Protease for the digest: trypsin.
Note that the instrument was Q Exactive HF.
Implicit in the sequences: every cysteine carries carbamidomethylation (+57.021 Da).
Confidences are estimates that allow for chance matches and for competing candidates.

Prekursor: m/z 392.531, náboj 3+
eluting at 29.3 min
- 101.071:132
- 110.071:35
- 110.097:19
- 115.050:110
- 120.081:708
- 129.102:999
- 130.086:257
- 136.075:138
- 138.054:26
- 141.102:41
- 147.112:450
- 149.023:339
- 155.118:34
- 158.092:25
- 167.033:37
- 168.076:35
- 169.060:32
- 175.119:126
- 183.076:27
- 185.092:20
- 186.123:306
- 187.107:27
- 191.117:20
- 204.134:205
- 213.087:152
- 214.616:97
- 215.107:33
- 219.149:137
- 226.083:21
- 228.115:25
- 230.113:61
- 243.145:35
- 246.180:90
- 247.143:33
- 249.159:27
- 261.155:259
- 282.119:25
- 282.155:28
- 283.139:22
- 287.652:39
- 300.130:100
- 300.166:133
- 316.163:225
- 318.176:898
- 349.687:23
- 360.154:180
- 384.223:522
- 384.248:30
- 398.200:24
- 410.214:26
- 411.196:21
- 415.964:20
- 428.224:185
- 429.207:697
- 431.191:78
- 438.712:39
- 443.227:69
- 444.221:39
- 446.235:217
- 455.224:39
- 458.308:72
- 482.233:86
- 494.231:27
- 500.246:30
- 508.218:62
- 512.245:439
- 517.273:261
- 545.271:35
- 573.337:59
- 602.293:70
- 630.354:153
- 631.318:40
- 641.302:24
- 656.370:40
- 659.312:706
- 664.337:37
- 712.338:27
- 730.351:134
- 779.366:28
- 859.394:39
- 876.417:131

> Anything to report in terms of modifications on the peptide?
No, nothing to report.

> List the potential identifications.
1) GGGKPDFAQGGGK: 99%

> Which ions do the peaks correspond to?
mz,ion
101.071,immonium Q
115.050,b2
120.081,immonium F
129.102,y1-H2O
130.086,y1-NH3
147.112,y1
185.092,PD-CO internal
186.123,y2-H2O
187.107,y2-NH3
204.134,y2
213.087,PD internal
215.107,y5-NH3 2+
243.145,y3-H2O
261.155,y3
282.155,b4-H2O
283.139,b4-NH3
300.130,QGGG internal
300.166,b4
318.176,y4
360.154,PDF internal
398.200,GKPD internal
429.207,y5-NH3
431.191,PDFA internal
438.712,y9 2+
446.235,y5
494.231,b6-H2O
500.246,y6-NH3
512.245,b6
517.273,y6
631.318,a7
641.302,b7-H2O
659.312,b7
664.337,y7
712.338,b8-H2O
730.351,b8
779.366,y8
859.394,y9-NH3
876.417,y9

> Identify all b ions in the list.
b2, b4, b6, b7 and b8.

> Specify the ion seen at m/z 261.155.
m/z 261.155 corresponds to y3, i.e. the last 3 residues (GGK), charge 1+.

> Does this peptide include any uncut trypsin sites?
Missed cleavages: none.